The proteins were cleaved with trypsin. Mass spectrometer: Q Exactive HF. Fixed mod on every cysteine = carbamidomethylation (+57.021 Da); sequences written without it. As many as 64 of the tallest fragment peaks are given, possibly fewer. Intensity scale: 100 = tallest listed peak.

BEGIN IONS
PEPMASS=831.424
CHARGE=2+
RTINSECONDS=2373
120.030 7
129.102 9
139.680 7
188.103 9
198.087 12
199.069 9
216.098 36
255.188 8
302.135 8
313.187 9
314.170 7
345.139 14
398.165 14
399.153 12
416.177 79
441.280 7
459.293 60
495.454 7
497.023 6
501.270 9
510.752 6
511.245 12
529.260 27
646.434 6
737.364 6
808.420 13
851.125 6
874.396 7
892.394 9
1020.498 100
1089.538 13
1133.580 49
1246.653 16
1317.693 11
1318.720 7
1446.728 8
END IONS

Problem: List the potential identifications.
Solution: {"NTEAIIPDAYDPSKK": "99%"}

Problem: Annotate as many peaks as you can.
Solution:
| m/z | ion |
|---|---|
| 459.293 | y4 |
| 808.420 | y7 |
| 1020.498 | y9 |
| 510.752 | y9(2+) |
| 1133.580 | y10 |
| 1317.693 | y12 |
| 216.098 | b2 |
| 345.139 | b3 |
| 416.177 | b4 |
| 529.260 | b5 |
| 129.102 | y1-H2O |
| 441.280 | y4-H2O |
| 198.087 | b2-H2O |
| 199.069 | b2-NH3 |
| 398.165 | b4-H2O |
| 399.153 | b4-NH3 |
| 511.245 | b5-H2O |
| 188.103 | a2 |
| 302.135 | int TEA |
| 313.187 | int PSK |
| 314.170 | int EAI |